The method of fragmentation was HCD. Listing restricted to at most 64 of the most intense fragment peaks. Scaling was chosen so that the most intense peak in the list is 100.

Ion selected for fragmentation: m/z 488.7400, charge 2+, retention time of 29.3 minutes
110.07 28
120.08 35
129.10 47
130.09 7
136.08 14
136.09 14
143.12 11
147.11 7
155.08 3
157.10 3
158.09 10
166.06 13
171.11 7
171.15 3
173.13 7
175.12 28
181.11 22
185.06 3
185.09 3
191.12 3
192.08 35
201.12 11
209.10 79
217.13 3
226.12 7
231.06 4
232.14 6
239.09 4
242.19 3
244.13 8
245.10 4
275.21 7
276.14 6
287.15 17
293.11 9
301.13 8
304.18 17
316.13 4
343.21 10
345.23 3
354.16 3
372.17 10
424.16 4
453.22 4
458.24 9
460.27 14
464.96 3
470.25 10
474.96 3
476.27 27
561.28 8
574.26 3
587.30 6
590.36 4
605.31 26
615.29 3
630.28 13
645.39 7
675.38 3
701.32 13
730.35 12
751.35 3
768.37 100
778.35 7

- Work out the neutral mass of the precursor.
  975.465 Da = 2 × (m/z − 1.00728).

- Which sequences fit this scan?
  AHYEMLGR (confidence 99%)

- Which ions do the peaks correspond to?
  768.37 (y_6) | 209.10 (b_2) | 175.12 (y_1) | 110.07 (imm(H)) | 476.27 (y_4) | 605.31 (y_5) | 181.11 (a_2) | 136.08 (imm(Y)) | 143.12 (internal LG-CO) | 372.17 (b_3) | 158.09 (y_1-NH3) | 293.11 (internal YE) | 301.13 (internal HY) | 171.11 (internal LG) | 587.30 (y_5-H2O) | 232.14 (y_2) | 453.22 (y_7++) | 424.16 (internal YEM) | 751.35 (y_6-NH3) | 345.23 (y_3) | 354.16 (b_3-H2O)